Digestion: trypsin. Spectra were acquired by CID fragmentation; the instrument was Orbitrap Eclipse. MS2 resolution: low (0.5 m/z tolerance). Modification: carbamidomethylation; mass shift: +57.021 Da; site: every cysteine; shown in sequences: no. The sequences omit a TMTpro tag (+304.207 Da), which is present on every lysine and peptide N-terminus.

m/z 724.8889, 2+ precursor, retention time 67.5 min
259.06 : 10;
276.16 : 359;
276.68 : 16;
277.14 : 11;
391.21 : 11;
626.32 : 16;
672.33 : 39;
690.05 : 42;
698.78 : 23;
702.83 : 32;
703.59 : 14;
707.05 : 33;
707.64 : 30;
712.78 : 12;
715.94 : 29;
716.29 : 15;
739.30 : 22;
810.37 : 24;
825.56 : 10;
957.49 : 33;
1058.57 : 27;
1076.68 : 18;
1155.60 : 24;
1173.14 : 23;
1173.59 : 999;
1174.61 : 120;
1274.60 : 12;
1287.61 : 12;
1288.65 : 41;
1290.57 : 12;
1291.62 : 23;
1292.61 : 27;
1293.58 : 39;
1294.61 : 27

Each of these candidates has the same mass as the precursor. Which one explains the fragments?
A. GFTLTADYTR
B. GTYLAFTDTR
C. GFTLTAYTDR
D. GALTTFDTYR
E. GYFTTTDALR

B; GTYLAFTDTR. Ion types: b and y; matched: 3 for A, 9 for B, 3 for C, 1 for D and 2 for E.

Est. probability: 0.99
Annotated peaks:
276.16: y2
391.21: y3
626.32: b3
715.94: precursor-H2O^2+
739.30: b4
810.37: b5
957.49: b6
1058.57: b7
1155.60: b8-H2O
1173.59: b8
1174.61: b8 isotope
1274.60: b9